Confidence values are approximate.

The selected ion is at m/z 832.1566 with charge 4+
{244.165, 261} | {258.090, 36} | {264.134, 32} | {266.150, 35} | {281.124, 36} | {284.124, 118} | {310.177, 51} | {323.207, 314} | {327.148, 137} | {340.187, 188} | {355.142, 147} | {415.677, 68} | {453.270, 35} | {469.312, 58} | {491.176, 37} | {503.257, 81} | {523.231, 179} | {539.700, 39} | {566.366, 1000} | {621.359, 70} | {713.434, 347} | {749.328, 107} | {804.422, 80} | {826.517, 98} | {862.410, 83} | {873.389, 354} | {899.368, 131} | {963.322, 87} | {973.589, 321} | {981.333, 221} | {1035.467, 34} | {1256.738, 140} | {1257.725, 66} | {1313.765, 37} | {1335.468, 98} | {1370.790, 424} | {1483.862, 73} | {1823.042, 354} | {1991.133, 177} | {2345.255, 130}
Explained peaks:
- 244.165: y2
- 258.090: int. PC[Carbamidomethyl]
- 266.150: int. PAP
- 323.207: int. PPK
- 340.187: int. PEL
- 355.142: int. PPC[Carbamidomethyl]
- 415.677: b7 2+
- 453.270: int. PELL
- 469.312: y4
- 491.176: b8 2+
- 523.231: int. PPC[Carbamidomethyl]PA
- 539.700: b9 2+
- 566.366: y5
- 621.359: int. PAPELL
- 713.434: y6
- 826.517: y7
- 963.322: b8-H2O
- 973.589: y8
- 981.333: b8
- 1256.738: y11
- 1313.765: y12
- 1335.468: b11
- 1370.790: y13
- 1483.862: y14
- 1823.042: y17
- 1991.133: y19
- 2345.255: y22
Call: SC[Carbamidomethyl]DKTHTC[Trioxidation]PPC[Carbamidomethyl]PAPELLGGPSVFLFPPKPK (very likely, 85%)
Modifications: carbamidomethylation on C2, trioxidation on C8 and carbamidomethylation on C11; Molecular formula: C148H229N37O44S3; Theoretical neutral mass: 3324.5981 Da; Error: -0.3 ppm; Cleavages seen: 15 of 29; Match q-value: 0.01; Precursor neutral mass: 3324.597 Da; Residues the ladder does not order: S1-T7, P10-C11, P12-A13, P14-L16, P20-V22, P27-K28, P29-K30

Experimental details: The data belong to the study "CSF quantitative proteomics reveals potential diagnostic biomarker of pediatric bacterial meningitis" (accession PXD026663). Biological source: Homo sapiens. Sample details: material: cerebrospinal fluid. Protease used: trypsin. Acquired on Q Exactive. Peaks come from MaxQuant's processed lists, in which most multiply charged fragments are given as 1+.